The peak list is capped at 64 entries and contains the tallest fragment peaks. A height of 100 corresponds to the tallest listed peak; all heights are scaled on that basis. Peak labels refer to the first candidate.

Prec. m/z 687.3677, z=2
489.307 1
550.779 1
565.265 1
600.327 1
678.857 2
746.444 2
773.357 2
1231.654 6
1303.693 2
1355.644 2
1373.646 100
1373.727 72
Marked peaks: [(489.31, "y3 +QK[hydroxyisobutyryl]K"), (746.44, "y5 +KE"), (1231.65, "y9"), (600.33, "y4-H2O"), (550.78, "y8-H2O(2+)"), (678.86, "precursor-NH3(2+)"), (1373.73, "precursor")]
Peptide candidates:
1. AALQDEKEQK[hydroxyisobutyryl]K [30%]
2. AALQDEKEQKK[hydroxyisobutyryl] [5%]
Neutral mass: 1372.721 Da

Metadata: organism=Mus musculus. Recorded for this sample: material: kidney. Protein cleavage by trypsin. Tandem mass spectra were obtained on timsTOF Pro. The software merged each recognised isotope cluster into one peak at charge 1.